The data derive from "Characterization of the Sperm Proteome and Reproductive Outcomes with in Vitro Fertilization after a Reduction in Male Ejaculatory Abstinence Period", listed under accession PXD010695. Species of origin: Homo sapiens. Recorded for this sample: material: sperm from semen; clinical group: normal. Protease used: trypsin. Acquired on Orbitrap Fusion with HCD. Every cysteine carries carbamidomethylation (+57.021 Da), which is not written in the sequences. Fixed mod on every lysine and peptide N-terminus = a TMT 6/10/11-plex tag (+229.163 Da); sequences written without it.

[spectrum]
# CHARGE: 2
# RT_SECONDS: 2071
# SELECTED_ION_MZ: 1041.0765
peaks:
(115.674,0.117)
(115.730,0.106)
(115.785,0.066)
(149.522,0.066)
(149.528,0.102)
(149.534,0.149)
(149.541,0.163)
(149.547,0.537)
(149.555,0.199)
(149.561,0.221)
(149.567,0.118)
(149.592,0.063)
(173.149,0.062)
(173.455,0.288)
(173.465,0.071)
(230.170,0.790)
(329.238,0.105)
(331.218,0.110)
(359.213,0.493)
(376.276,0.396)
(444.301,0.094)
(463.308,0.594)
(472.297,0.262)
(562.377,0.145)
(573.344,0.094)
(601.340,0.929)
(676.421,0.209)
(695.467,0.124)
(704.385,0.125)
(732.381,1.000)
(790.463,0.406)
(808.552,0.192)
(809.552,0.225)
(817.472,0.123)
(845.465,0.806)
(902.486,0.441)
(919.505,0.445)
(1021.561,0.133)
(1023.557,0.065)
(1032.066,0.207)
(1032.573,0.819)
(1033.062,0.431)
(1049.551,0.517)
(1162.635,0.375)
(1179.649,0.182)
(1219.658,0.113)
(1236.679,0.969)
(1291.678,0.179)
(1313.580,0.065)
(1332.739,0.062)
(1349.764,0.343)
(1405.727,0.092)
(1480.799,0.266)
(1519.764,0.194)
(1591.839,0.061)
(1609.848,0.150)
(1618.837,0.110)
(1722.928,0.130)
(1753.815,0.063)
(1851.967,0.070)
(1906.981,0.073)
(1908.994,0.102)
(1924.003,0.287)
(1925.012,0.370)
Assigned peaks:
376.28 y(1) +K
463.31 y(2) +S
562.38 y(3) +V
676.42 y(4) +N
790.46 y(5) +N
919.51 y(6) +E
1179.65 y(8) +FI
1236.68 y(9) +G
1349.76 y(10) +I
1480.80 y(11) +M
1609.85 y(12) +E
1722.93 y(13) +L
359.21 b(1) +E
472.30 b(2) +L
601.34 b(3) +E
732.38 b(4) +M
845.47 b(5) +I
902.49 b(6) +G
1049.55 b(7) +F
1162.64 b(8) +I
1291.68 b(9) +E
1405.73 b(10) +N
1519.76 b(11) +N
1618.84 b(12) +V
1219.66 y(9)-NH3
1332.74 y(10)-NH3
1591.84 y(12)-H2O
331.22 a(1)
444.30 a(2)
573.34 a(3)
704.39 a(4)
817.47 a(5)
1021.56 a(7)
1032.07 precursor-H2O 2+
230.17 whole tag
Assignment: ELEMIGFIENNVSK (secure, 99%)
PTMs: only the fixed ones
Monoisotopic mass: 2080.1280 Da
From protein: Pachytene checkpoint protein 2 homolog (TRIP13, Q15645)
Position in protein: 355-368
Observed mass: 2080.138 Da